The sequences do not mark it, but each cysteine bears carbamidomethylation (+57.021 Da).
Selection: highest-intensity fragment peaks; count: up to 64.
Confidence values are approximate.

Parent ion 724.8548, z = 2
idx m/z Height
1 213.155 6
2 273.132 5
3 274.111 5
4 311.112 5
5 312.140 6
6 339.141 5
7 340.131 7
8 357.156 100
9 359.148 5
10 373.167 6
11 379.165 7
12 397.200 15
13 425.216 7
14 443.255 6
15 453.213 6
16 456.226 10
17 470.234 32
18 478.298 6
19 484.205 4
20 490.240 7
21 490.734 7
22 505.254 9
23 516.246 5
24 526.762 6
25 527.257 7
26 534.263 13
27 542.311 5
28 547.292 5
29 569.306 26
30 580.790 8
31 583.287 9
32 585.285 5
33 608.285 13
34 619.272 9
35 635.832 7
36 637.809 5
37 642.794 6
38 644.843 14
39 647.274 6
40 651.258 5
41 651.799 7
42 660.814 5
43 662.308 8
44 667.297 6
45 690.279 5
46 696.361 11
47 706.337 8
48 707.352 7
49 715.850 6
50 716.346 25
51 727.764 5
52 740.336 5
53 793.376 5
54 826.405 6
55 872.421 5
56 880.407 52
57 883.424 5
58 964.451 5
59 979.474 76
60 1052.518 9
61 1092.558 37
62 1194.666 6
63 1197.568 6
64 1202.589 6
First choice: CPVIVSSTAHYSK, 99%
Modifications: only the fixed ones; Formula: C63H101N17O20S; Calculated monoisotopic mass: 1447.7129 Da
Peak identities: y3 at 397.200 | y4 at 534.263 | y7 at 793.376 | y8 at 880.407 | y9 at 979.474 | y9++ at 490.240 | y10 at 1092.558 | y12++ at 644.843 | b3 at 357.156 | b4 at 470.234 | b5 at 569.306 | b10 at 1052.518 | b10++ at 526.762 | b11++ at 608.285 | b12++ at 651.799 | y4-H2O at 516.246 | y12-H2O++ at 635.832 | b8-H2O at 826.405 | b11-H2O at 1197.568 | b12-H2O++ at 642.794 | parent-H2O++ at 715.850 | parent-NH3++ at 716.346

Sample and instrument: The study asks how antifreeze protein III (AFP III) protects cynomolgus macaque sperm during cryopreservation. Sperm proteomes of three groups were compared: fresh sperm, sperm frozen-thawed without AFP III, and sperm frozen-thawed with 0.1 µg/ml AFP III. The sample: organism: Macaca fascicularis; material: sperm. The protein sample was treated with trypsin for digestion. Acquired on timsTOF Pro.